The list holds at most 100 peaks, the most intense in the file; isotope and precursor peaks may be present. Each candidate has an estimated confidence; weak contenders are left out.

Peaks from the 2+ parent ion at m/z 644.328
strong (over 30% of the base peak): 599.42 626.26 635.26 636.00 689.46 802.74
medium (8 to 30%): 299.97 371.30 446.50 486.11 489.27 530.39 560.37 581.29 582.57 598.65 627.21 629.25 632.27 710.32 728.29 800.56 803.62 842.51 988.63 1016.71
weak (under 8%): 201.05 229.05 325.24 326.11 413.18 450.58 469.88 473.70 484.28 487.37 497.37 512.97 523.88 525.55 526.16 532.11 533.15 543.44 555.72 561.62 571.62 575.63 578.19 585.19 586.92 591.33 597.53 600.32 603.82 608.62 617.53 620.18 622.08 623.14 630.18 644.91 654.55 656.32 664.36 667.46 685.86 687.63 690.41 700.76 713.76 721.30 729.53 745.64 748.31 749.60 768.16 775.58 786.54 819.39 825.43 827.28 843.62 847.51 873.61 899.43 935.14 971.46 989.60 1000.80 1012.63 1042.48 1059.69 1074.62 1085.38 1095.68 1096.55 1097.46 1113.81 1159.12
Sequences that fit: {"DLADALENGTIR": 0.99}
Modifications: none
Elemental formula: C53H90N16O21
Monoisotopic mass: 1286.6466 Da
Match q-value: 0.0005
Organism: Butyrivibrio fibrisolvens
Residues the ladder does not order: D1-L2, T10-R12
Fragment annotation: 446.50 -> y4, 560.37 -> y5, 689.46 -> y6, 802.74 -> y7, 873.61 -> y8, 988.63 -> y9, 1059.69 -> y10, 530.39 -> y10++, 299.97 -> b3, 599.42 -> b6, 728.29 -> b7, 842.51 -> b8, 899.43 -> b9, 371.30 -> y3-H2O, 543.44 -> y5-NH3, 581.29 -> b6-H2O, 710.32 -> b7-H2O, 825.43 -> b8-NH3, 1095.68 -> b11-H2O, 1096.55 -> b11-NH3, 486.11 -> b5 or y9-H2O++, 635.26 -> parent-H2O++, 600.32 -> b6 isotope, 690.41 -> y6 isotope, 803.62 -> y7 isotope, 843.62 -> b8 isotope, 989.60 -> y9 isotope

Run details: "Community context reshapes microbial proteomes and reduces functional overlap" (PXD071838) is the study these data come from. The protease here was trypsin. Fragmented by CID. Fragment m/z values are accurate only to about 0.5.